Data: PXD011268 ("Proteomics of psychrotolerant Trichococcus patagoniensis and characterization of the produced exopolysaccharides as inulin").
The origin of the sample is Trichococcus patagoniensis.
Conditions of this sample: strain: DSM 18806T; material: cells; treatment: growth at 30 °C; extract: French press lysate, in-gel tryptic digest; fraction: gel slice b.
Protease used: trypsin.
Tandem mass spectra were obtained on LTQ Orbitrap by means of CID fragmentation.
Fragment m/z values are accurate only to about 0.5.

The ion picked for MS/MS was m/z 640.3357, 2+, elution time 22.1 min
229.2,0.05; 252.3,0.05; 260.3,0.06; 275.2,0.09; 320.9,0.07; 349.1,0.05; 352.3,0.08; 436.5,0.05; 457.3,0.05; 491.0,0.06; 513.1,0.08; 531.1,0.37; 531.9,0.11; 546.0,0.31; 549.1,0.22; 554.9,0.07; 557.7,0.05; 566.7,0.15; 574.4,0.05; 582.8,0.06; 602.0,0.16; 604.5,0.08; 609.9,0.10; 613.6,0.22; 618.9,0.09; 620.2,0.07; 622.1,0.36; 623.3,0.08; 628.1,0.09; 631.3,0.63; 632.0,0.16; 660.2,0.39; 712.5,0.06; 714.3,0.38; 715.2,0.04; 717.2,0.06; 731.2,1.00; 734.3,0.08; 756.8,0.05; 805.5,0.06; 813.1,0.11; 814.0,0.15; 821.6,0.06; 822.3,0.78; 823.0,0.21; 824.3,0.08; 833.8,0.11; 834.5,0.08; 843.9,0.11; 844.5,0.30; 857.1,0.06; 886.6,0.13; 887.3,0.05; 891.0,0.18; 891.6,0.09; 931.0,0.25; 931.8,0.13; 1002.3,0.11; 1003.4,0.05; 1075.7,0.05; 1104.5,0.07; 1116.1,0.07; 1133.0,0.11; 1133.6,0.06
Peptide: FGGSSLANGTQLK
Est. probability: 0.99
Elemental formula: C55H90N16O19; Precursor error: +0.0 ppm; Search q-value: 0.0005; Organism: Trichococcus patagoniensis
Peak labels:
260.3: y2+
349.1: b4+
531.1: b6-H2O+
531.9: b6-H2O+ M+1
546.0: y5+
549.1: b6+
566.7: y12++
631.3: prec-H2O++
660.2: y6+
714.3: y7-NH3+
715.2: y7-NH3+ M+1
717.2: b8-NH3+
731.2: y7+
734.3: b8+
844.5: y8+
1002.3: b11-H2O+